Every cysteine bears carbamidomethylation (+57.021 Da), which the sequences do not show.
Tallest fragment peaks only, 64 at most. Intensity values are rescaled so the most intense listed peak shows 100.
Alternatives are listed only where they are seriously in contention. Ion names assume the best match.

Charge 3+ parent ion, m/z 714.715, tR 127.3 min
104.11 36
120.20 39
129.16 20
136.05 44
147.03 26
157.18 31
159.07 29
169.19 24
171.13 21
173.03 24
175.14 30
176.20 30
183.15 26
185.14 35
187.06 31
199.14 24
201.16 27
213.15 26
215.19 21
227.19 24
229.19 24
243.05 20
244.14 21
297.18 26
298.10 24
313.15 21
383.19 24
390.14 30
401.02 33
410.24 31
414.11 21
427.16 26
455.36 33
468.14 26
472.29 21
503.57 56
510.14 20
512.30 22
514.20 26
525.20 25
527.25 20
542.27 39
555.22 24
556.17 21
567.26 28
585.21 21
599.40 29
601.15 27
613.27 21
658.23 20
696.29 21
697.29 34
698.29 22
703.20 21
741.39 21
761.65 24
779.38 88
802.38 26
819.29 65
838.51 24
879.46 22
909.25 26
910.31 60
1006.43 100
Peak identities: 104.11 is imm. M, 120.20 is imm. F, 147.03 is y(1)+, 243.05 is y(2)-NH3+, 455.36 is y(8)++, 503.57 is y(9)++ or b(9)-H2O++, 512.30 is b(9)++, 567.26 is a(5)+, 658.23 is y(6)-NH3+, 779.38 is b(7)+, 909.25 is y(8)+, 910.31 is b(8)+, 1006.43 is y(9)+
Candidate: (ac)-PIPNMLAMLLPSFEATNLK - 90%
Theoretical neutral mass: 2141.1265 Da | Backbone bonds with an ion: 6 of 18 | Protein: Putative virion structural protein 5 (SPN3US_0051, G5DEE4) | Protein positions: 2-20 | Organism: Salmonella phage | Residues the ladder does not order: P1-A7, S12-L18

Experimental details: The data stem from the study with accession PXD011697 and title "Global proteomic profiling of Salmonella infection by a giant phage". Organism: Salmonella phage SPN3US. Sample conditions: material: cells; medium: M9CA medium with glucose. Digestion of the proteins employed trypsin. Mass spectrometer used: Orbitrap Fusion Lumos. Expect fragment mass errors of up to 0.5 m/z.